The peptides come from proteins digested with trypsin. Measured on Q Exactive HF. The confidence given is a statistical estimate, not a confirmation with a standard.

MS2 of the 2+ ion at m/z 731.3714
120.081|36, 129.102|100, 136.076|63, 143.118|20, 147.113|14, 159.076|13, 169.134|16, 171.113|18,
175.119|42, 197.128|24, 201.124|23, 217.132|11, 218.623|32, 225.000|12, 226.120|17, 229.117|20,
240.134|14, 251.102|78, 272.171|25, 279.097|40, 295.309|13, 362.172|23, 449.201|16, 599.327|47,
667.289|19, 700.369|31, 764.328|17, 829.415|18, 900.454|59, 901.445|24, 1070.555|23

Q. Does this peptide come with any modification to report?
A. No, none to report.

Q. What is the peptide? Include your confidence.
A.
1) DYLGLAETPQQAR 0.99

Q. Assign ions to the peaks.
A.
mz,ion
136.076,Y immonium
143.118,LG-CO internal
171.113,LG internal
175.119,y1
226.120,PQ internal
251.102,a2
279.097,b2
449.201,b4
599.327,y5
700.369,y6
829.415,y7
900.454,y8
1070.555,y10

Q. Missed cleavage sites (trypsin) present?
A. Missed cleavages: none.

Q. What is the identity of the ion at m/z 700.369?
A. The ion at m/z 700.369 is y6, corresponding to the last 6 residues (TPQQAR), charge 1+.

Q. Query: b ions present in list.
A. b2 and b4.